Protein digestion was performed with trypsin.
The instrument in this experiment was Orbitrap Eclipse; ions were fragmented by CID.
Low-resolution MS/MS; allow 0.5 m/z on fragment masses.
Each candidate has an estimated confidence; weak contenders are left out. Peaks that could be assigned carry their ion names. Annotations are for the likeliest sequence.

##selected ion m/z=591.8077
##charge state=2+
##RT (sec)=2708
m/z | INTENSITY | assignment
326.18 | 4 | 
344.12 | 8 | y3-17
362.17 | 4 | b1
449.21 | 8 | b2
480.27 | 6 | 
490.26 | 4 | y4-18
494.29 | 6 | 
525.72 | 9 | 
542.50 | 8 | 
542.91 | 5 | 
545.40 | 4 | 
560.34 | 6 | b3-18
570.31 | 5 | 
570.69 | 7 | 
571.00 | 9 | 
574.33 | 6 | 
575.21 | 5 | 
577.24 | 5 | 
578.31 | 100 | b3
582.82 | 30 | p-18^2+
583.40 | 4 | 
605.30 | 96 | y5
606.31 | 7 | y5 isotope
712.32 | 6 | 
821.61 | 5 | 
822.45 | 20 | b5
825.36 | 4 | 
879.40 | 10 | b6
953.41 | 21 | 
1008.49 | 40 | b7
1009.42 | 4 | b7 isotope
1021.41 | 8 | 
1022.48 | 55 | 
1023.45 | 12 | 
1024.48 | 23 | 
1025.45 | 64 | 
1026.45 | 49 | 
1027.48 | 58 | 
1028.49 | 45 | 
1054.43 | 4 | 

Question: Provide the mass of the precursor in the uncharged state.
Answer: 1181.601 Da, which is the difference m/z − 1.00728 multiplied by 2.

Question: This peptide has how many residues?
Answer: Residue count: 8.

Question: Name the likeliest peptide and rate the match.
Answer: {"[+304.2071]-GSEPFGER": 0.99}